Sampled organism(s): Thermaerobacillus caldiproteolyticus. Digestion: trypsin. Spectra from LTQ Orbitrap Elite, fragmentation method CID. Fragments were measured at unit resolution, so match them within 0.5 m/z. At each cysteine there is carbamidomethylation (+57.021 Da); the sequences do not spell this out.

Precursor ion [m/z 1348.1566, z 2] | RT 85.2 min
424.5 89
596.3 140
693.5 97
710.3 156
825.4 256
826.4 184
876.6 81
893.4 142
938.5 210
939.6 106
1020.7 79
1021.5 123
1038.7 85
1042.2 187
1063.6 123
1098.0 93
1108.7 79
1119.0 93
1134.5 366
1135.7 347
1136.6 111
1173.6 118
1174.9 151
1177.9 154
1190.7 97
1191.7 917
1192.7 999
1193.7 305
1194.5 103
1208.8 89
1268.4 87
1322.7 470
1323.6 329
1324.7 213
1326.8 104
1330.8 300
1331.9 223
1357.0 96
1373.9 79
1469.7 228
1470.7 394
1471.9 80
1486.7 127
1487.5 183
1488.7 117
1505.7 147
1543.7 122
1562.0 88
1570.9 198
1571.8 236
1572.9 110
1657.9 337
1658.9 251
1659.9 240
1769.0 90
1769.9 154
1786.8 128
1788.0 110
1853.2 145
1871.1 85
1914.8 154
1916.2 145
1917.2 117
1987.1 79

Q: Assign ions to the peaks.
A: 1191.7: y11, 1322.7: y12, 1134.5: y10, 1657.9: y15, 1323.6: y12 iso1, 825.4: y7, 1658.9: b16, 1659.9: b16 iso1, 1571.8: y14 iso1, 1469.7: y13, 938.5: y8, 1570.9: y14, 1042.2: y19++, 710.3: y6 or b7, 1914.8: y17, 893.4: b9-NH3, 596.3: b6-NH3, 1486.7: b14-H2O, 1021.5: b10-NH3, 1543.7: b15-H2O, 1173.6: y11-H2O, 939.6: y8 iso1, 693.5: b7-NH3, 1871.1: b18, 1108.7: b11-NH3, 1373.9: b13, 1020.7: b10-H2O

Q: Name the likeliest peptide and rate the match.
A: QLTVGNPAEQSTFMGPVIDQSAYNK
Assignment confidence: 99%

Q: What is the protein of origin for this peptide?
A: 1-pyrroline-5-carboxylate dehydrogenase (rocA, A0A7V9ZA40), residues 346 to 370.